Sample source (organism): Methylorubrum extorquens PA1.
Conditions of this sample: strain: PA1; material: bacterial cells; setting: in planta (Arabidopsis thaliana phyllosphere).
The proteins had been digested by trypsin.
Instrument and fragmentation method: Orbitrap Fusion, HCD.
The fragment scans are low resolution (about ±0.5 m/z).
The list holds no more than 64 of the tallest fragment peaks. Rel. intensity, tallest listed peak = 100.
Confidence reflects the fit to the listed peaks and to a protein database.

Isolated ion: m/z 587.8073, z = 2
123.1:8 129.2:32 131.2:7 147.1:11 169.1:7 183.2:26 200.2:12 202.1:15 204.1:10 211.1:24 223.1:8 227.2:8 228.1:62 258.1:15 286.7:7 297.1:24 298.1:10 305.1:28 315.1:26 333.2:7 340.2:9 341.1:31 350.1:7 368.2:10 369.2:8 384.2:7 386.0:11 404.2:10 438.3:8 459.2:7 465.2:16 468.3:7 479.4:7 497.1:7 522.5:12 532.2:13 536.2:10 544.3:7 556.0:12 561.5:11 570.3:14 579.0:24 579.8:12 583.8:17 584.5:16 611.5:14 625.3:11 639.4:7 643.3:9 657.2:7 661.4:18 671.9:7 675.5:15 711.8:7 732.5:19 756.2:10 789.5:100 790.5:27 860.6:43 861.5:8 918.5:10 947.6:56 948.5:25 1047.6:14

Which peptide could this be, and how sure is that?
LNSAGAEQVTGK 99%

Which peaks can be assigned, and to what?
y1-H2O = 129.2; y1 = 147.1; a2 = 200.2; y2 = 204.1; b2-NH3 = 211.1; b2 = 228.1; b3-H2O = 297.1; b3 = 315.1; b4-H2O = 368.2; y4 = 404.2; y5 = 532.2; prec-H2O²⁺ = 579.0; b7 = 643.3; y6 = 661.4; y7 = 732.5; y8 = 789.5; y8 13C = 790.5; y9 = 860.6; y9 13C = 861.5; y10 = 947.6; y10 13C = 948.5